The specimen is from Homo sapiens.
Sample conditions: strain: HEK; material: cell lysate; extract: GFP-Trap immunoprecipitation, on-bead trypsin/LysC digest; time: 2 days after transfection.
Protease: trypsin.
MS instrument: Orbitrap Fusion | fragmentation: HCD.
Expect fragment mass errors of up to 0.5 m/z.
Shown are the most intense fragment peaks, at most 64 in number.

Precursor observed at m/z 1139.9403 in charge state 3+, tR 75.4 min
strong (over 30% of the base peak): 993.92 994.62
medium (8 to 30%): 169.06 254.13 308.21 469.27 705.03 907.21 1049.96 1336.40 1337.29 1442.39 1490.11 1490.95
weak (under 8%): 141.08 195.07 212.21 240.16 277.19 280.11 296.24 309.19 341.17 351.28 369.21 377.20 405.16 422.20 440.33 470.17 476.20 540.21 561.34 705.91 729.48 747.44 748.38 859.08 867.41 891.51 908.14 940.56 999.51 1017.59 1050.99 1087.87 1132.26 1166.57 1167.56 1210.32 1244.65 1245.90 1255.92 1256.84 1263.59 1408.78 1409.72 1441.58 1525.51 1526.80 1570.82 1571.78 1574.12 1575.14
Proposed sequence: ASLPAPPLPGVNSSSETPPPLPPKSPSFQAPPQK
Chance of being right: 0.90
Precursor error: +0.3 ppm
Matched intensity: 56%
Backbone bonds with an ion: 11 of 33
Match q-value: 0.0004
Species: Homo sapiens
Stretches of unproven order: A1-L3, P7-L8, P9-T17, P18-L21, P22-K24, P26-Q29, P31-K34
Peak labels: b2-H2O 141.08 | b3-H2O 254.13 | b4-H2O 351.28 | b4 369.21 | b5-H2O 422.20 | b5 440.33 | y4 469.27 | y4 isotope 470.17 | y5 540.21 | y13++ or y20-H2O+++ 705.03 | b8-H2O 729.48 | b8 747.44 | b8 isotope 748.38 | y17++ 907.21 | y29+++ 993.92 | y9 999.51 | y31+++ 1049.96 | b24++ 1166.57 | y26++ 1336.40 | y13 1408.78 | y13 isotope 1409.72 | y28++ 1441.58 | y29++ 1490.11 | y30++ 1525.51 | y31++ 1574.12